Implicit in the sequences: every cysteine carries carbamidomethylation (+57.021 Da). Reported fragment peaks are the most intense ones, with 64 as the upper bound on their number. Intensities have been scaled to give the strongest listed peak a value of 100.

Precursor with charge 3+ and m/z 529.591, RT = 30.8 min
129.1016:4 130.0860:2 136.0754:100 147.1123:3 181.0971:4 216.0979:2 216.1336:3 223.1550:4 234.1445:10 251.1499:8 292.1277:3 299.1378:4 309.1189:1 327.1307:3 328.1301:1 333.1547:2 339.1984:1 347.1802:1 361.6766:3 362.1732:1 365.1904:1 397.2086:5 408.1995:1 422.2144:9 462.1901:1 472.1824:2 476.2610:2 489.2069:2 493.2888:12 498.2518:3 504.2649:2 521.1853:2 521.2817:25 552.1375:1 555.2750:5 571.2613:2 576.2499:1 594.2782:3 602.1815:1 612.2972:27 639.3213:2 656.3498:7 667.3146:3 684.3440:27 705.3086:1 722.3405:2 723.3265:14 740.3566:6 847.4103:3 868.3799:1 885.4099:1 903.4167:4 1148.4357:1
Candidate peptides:
1. HLNGVYYQGGTYSK: 99%
Mods: none
Chemical formula: C72H103N19O22
Theoretical neutral mass: 1585.7525 Da
Intensity explained: 89%
Species: Homo sapiens
Measured neutral mass: 1585.751 Da
Explained peaks:
y1-H2O	129.1016
y1-NH3	130.0860
Imm-Y	136.0754
y1	147.1123
internal GGT	216.0979
y2-H2O	216.1336
a2	223.1550
y2	234.1445
b2	251.1499
internal YQ	292.1277
internal YY-CO	299.1378
internal YY	327.1307
b3-H2O	347.1802
y7-H2O^2	361.6766
b3	365.1904
y3	397.2086
b4	422.2144
a5	493.2888
y4	498.2518
b5	521.2817
y5	555.2750
y6	612.2972
a6	656.3498
b6-NH3	667.3146
b6	684.3440
y7-H2O	722.3405
y7-NH3	723.3265
y7	740.3566
b7	847.4103
y8-H2O	885.4099
y8	903.4167

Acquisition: The biological material was derived from Homo sapiens. Recorded for this sample: material: L-PRF conditioned medium; extract: conditioned medium, 3 kDa ultrafiltration. The proteins were cleaved with trypsin. Precursors were fragmented using HCD; instrument: LTQ Orbitrap Elite.